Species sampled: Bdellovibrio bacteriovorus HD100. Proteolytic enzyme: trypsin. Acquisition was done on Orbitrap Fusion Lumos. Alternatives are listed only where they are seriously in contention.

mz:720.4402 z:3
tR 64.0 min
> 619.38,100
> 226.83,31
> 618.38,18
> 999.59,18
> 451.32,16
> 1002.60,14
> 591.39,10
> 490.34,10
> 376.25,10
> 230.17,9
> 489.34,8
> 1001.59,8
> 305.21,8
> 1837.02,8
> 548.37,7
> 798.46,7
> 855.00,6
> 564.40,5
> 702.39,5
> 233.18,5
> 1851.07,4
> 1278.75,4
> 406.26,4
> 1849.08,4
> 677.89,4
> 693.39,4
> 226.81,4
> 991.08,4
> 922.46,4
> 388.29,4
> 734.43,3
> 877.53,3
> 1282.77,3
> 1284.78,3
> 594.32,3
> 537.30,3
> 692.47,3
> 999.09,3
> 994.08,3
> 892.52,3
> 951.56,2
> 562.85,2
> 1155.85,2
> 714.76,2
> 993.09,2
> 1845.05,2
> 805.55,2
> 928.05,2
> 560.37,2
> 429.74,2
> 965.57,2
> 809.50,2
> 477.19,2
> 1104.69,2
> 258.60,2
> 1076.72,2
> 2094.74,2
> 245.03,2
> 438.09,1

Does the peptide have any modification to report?
Yes, as follows: a TMTpro tag on the N-terminus, a TMTpro tag on K7 and a TMTpro tag on K11.

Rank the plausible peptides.
- (tmtpro)-TMGVNDK(tmtpro)LQIK(tmtpro)	confident

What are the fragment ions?
305.21 cleaved tag
406.26 b1
451.32 y1
537.30 b2
564.40 y2
594.32 b3
677.89 b7++
692.47 y3
714.76 parent-NH3+++
734.43 b8++
798.46 b9++
805.55 y4
855.00 b10++
877.53 y10++
922.46 b6

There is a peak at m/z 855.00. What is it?
What appears at m/z 855.00 is b10++, namely the first 10 residues (TMGVNDKLQI), charge 2+.